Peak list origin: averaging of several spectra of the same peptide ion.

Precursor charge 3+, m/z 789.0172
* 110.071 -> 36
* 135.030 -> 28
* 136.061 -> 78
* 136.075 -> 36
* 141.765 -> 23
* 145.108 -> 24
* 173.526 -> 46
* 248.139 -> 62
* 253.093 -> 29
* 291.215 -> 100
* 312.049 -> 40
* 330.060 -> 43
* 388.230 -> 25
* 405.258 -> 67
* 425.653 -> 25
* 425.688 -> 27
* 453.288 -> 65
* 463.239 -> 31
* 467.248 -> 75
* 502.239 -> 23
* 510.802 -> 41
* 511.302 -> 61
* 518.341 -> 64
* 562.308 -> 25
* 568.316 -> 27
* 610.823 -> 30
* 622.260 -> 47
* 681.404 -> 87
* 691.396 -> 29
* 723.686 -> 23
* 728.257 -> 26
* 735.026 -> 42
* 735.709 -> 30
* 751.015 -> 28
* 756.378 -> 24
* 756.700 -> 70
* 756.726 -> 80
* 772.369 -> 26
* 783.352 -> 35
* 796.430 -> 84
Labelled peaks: 291.215: y1; 405.258: y2; 518.341: y3; 681.404: y4; 796.430: y5; 467.248: y6²⁺; 610.823: y9²⁺; 622.260: b4; 388.230: y2-NH3; 253.093: int(HD); 110.071: immonium H; 136.075: immonium Y; 145.108: tag ion
Peptide: (itraq4)-SQM(ox)DS(ph)QNNSSIHDYINK(itraq4)
Estimated probability: 80%
Alternative assignments: (itraq4)-SQM(ox)DSQNNS(ph)SIHDYINK(itraq4) (prob. 5%); (itraq4)-SQM(ox)DSQNNSS(ph)IHDYINK(itraq4) (prob. 5%)
Too few site-determining ions to place the modification firmly.

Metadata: Organism(s): Plasmodium falciparum. Peptides were fragmented with HCD.